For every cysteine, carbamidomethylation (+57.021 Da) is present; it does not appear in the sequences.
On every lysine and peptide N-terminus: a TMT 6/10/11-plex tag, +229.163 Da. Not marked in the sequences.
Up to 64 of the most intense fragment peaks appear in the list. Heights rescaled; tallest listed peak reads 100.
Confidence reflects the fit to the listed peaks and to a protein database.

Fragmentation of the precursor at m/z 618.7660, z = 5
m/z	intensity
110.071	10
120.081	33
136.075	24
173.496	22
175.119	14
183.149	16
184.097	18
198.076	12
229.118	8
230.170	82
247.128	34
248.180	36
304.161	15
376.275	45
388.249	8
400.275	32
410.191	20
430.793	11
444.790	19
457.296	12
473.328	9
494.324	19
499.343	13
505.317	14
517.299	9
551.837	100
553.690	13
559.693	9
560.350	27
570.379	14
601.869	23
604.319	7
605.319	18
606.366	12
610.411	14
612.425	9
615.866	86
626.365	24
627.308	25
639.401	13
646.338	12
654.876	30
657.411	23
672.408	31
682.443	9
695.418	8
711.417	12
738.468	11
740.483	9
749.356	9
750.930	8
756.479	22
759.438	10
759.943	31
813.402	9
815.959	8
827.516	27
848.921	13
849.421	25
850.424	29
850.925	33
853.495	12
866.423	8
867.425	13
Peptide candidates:
- KMGLVDQLVEPLGPGLKPPEER (0.99)
Formula: C131[13C]12H240N31[15N]3O38S
Calculated mass: 3088.7927 Da
Explained intensity: 38%
Bonds covered: 13 of 21
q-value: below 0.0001
Interpreted peaks:
- y1, 175.12
- y2, 304.16
- y5, 627.31
- y9^2+, 626.37
- y10^2+, 654.88
- y11^2+, 711.42
- y12^2+, 759.94
- b3^2+, 388.25
- b4^2+, 444.79
- b5^2+, 494.32
- b6^2+, 551.84
- b7^2+, 615.87
- b8^2+, 672.41
- y13-17^2+, 815.96
- intact tag, 230.17

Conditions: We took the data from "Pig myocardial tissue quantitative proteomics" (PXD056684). Taxon: Sus scrofa domesticus. The sample: strain: Large White; material: myocardial tissue. The enzyme used for digestion was trypsin. The peptide ions were fragmented by HCD; the mass spectrometer was Orbitrap Fusion.